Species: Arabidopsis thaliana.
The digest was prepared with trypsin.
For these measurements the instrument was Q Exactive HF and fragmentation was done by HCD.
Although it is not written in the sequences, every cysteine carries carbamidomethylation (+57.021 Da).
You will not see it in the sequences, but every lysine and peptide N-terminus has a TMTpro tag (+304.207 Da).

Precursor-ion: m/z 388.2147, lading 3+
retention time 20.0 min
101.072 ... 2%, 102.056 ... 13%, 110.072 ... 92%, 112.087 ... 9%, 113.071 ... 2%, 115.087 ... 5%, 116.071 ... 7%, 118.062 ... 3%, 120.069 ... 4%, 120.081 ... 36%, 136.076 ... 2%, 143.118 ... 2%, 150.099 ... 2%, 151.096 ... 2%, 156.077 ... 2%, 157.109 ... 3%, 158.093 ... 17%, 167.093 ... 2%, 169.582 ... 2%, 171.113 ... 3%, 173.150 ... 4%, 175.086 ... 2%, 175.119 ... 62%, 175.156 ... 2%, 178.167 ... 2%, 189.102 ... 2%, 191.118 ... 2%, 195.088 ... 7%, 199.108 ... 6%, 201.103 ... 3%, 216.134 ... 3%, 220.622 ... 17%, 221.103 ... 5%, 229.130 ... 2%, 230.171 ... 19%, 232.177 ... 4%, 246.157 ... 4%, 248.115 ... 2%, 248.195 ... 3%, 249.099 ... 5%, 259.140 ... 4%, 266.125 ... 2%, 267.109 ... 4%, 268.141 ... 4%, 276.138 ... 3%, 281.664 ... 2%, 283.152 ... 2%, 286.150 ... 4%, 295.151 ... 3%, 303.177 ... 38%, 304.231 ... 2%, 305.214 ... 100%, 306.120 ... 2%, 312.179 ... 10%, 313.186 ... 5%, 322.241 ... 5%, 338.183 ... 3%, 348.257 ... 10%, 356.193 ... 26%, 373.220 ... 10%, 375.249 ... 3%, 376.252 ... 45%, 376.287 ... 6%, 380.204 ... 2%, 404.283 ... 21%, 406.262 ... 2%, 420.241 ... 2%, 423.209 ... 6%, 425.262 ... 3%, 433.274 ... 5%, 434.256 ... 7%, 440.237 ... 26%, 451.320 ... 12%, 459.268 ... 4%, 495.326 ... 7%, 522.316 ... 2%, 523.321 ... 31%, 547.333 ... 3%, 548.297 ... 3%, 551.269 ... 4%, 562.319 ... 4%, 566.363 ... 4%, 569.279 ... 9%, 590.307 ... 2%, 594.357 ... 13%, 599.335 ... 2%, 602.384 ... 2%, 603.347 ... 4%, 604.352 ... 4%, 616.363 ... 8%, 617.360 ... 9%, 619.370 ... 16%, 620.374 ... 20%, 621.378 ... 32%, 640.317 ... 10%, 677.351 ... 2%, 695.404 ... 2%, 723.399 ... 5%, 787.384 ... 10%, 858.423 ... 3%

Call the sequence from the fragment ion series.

The precursor at m/z 388.2147, charge 3+, has a neutral mass of 1161.622 Da.

y ions: C-terminus first, starting mass water plus a proton (19.018):
y1 175.119: +156.101 = R
y2 246.157: +71.038 = A
y3 303.177: +57.020 = G
y4 440.237: +137.060 = H
y5 569.279: +129.042 = E
y6 640.317: +71.038 = A
y7 787.384: +147.067 = F
Delta (MH+ - last y): 375.25 = A with the terminal +304.21

Series: b; read from: N-terminus; start: a proton (1.007):
b1 376.252: +375.245 = A with the terminal +304.21
b2 523.321: +147.069 = F
b3 594.357: +71.036 = A
b4 723.399: +129.042 = E

The match is the peptide AFAEHGAR. Its calculated mass is 1161.622 Da.

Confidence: 0.99
Labelled peaks:
- 305.214: intact tag
- 110.072: immonium H
- 175.119: y1+
- 376.252: b1+
- 303.177: y3+
- 120.081: immonium F
- 523.321: b2+
- 440.237: y4+
- 220.622: y4++
- 158.093: y1-NH3+
- 102.056: immonium E
- 594.357: b3+
- 640.317: y6+
- 348.257: a1+
- 787.384: y7+
- 112.087: immonium R-NH3
- 569.279: y5+
- 495.326: a2+
- 195.088: int(HG)
- 423.209: y4-NH3+
- 723.399: b4+
- 249.099: int(EH-H2O)
- 551.269: y5-H2O+
- 267.109: int(EH)
- 286.150: y3-NH3+
- 246.157: y2+
- 566.363: a3+
- 276.138: y5-H2O++
- 157.109: y1-H2O+
- 266.125: int(HGA)
- 695.404: a4+
- 229.130: y2-NH3+
- 167.093: int(HG-CO)